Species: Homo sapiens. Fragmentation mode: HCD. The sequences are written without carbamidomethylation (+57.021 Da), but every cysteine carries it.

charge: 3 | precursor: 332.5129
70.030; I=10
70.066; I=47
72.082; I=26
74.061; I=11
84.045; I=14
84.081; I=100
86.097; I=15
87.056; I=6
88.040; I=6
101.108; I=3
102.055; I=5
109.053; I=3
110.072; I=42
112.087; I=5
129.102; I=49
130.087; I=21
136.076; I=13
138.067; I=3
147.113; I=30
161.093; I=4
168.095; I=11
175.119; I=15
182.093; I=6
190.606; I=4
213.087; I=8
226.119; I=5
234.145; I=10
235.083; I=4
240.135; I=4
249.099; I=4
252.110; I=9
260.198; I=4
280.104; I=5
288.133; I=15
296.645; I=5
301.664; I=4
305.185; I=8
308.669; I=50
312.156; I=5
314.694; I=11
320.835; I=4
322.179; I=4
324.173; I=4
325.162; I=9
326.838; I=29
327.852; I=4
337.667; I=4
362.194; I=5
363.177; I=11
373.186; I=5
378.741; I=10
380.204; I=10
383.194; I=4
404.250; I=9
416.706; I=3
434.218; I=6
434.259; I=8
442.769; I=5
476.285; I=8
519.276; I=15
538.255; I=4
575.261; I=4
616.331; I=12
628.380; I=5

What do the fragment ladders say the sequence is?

The precursor ion (m/z 332.5129, charge 3+) has a neutral mass of 994.517 Da.

y series, reading in from the C-terminus, initial value water plus a proton (19.018):
y1 147.113: +128.095 = K
y2 234.145: +87.032 = S
y3 305.185: +71.040 = A
y4 404.250: +99.065 = V
y5 519.276: +115.026 = D
y6 616.331: +97.055 = P
Remainder from the last y ion to MH+: 379.19 = a gap of unknown composition

These steps get as far as [379.19]PDVASK, leaving the gaps open.

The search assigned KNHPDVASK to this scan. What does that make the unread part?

379.19 = KNH (calculated 379.197)
Total: 994.520 Da calculated, 994.517 Da from the precursor.

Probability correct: 90%
Peak identities:
84.08,imm. K-NH3
308.67,y6++
129.10,y1-H2O
70.07,imm. P
110.07,imm. H
147.11,y1
326.84,precursor-NH3+++
72.08,imm. V
130.09,y1-NH3
519.28,y5
288.13,b5-NH3++
616.33,y6
74.06,y1++
363.18,b3-NH3
380.20,b3
234.15,y2
404.25,y4
252.11,NH internal
213.09,PD internal
305.19,y3
87.06,imm. N
434.22,y8++
182.09,b3-NH3++
88.04,imm. D
296.65,b5++
362.19,b3-H2O
312.16,PDV internal
226.12,b2-NH3
373.19,b7-NH3++
337.67,b6-NH3++
575.26,b5-NH3
383.19,PDVA internal
190.61,b3++
101.11,a1
416.71,b8-NH3++